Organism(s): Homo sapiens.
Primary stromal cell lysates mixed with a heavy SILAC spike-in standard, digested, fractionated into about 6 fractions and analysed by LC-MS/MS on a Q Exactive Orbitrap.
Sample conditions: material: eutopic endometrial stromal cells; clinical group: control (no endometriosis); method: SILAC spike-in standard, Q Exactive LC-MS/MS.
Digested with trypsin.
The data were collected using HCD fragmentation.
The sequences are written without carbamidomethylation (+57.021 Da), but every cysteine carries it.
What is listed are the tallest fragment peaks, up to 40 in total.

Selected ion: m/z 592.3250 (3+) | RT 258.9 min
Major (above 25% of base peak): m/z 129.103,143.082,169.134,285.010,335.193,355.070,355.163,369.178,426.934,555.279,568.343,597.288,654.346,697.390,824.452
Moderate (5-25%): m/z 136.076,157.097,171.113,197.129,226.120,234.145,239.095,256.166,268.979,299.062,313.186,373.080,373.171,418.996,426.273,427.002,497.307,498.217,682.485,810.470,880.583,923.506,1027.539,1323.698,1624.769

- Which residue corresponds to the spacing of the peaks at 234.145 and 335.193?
  The peaks are 101.048 apart, matching threonine (T) with residue mass 101.048.

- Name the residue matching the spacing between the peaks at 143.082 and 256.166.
  They sit 113.084 apart, and that matches leucine or isoleucine (L/I) (residue mass 113.084).

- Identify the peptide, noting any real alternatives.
  (+43.01)-VLPVGDEVVGIVGYTSK
Certainty: 99%

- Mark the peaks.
  y1-H2O (129.10) | imm. Y (136.08) | b1 (143.08) | y2 (234.15) | b2 (256.17) | y3 (335.19) | internal PVGD (369.18) | internal PVGDE (498.22) | y5 (555.28) | internal PVGDEV (597.29) | y6 (654.35) | y8 (824.45)

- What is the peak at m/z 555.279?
  That peak, m/z 555.279, is y5: the last 5 residues (GYTSK), charge 1+.

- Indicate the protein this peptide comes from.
  5'-nucleotidase (NT5E, P21589), residues 163 to 179.

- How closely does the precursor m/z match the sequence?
  The error is +1.1 ppm relative to the theoretical m/z of 592.3244.

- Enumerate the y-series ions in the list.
  y2, y3, y5, y6 and y8.